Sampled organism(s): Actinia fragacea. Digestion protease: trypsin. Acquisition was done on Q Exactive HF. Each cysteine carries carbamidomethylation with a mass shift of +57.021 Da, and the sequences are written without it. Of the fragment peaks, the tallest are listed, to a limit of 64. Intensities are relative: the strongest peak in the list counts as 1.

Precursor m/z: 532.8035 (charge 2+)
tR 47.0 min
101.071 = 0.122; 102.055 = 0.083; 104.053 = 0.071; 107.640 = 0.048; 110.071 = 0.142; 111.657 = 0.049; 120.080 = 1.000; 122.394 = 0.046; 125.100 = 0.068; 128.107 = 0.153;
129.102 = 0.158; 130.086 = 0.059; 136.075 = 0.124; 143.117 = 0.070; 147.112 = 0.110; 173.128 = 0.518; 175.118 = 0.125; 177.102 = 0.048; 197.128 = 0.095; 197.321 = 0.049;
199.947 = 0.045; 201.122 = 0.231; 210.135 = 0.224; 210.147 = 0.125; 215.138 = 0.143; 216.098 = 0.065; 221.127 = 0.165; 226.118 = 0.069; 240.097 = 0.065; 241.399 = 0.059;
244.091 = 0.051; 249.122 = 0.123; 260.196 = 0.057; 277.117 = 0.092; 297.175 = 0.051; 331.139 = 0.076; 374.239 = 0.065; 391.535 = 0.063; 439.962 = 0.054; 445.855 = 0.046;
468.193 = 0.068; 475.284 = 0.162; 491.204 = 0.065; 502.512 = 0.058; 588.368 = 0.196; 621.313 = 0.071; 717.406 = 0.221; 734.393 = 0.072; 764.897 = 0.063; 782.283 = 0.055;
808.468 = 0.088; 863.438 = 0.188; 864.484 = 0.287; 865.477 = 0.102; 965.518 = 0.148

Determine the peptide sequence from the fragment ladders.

Precursor m/z 532.8035 at 2+ works out to 1063.592 Da neutral mass.

y series | from C-terminus | start H2O + H+ (19.018):
y1 147.112: +128.094 = K
y2 260.196: +113.084 = L/I
y3 374.239: +114.043 = N
y4 475.284: +101.045 = T
y5 588.368: +113.084 = L/I
y6 717.406: +129.038 = E
y7 864.484: +147.078 = F
Final y -> MH+: 200.12 = a mass that would fit L/I + S, or T + V

Partial sequence: <200.12>FELTNLK. Each L may be isoleucine.

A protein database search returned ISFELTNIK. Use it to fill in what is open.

200.12 = IS (calculated 200.116)
The peptide's calculated mass is 1063.591 Da.

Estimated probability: 99%
Ions assigned:
imm(E) 102.06
imm(F) 120.08
y1-H2O 129.10
y1-NH3 130.09
y1 147.11
a2 173.13
int. LT-H2O 197.13
b2 201.12
int. LT 215.14
int. TN 216.10
int. FE-CO 249.12
y2 260.20
int. FE 277.12
y3 374.24
y4 475.28
y5 588.37
y6 717.41
y7 864.48